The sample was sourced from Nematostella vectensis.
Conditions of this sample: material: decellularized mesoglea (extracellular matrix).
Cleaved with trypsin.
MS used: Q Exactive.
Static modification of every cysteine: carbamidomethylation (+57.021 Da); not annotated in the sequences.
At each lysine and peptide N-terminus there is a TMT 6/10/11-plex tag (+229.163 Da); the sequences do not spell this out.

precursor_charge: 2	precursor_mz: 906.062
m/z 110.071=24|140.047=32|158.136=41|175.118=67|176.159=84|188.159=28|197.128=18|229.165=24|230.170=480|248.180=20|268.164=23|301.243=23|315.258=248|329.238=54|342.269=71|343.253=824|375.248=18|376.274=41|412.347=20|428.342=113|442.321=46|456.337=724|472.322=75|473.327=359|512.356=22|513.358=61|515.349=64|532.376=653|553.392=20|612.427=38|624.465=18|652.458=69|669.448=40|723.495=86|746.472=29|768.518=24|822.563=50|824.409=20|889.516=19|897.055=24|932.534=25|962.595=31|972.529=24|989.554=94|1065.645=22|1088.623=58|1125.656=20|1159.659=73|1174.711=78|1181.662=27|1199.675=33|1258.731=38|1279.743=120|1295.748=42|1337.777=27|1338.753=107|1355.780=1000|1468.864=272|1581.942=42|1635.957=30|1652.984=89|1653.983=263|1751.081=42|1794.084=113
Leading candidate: IIPVAVGGEVDKR, 0.99
Formula: C76[13C]8H145N19[15N]2O22
Monoisotopic mass: 1810.1082 Da
Explained intensity: 73%
Source protein: VWFA domain-containing protein (NEMVEDRAFT_v1g207953, A7S7E3)
Organism: Nematostella vectensis
Order taken from the database: G8-E9, V10-D11
Peak identities: y1 at 175.118, int. PV at 197.128, whole tag at 230.170, int. PVA at 268.164, a1 at 315.258, b1 at 343.253, a2 at 428.342, b2 at 456.337, y2-NH3 at 515.349, y2 at 532.376, b3 at 553.392, a4 at 624.465, b4 at 652.458, b5 at 723.495, y4 at 746.472, b6 at 822.563, parent-H2O++ at 897.055, y6 at 932.534, y7-NH3 at 972.529, y7 at 989.554, b9 at 1065.645, y8 at 1088.623, y9 at 1159.659, y10 at 1258.731, b11 at 1279.743, y11-H2O at 1337.777, y11-NH3 at 1338.753, y11 at 1355.780, y12 at 1468.864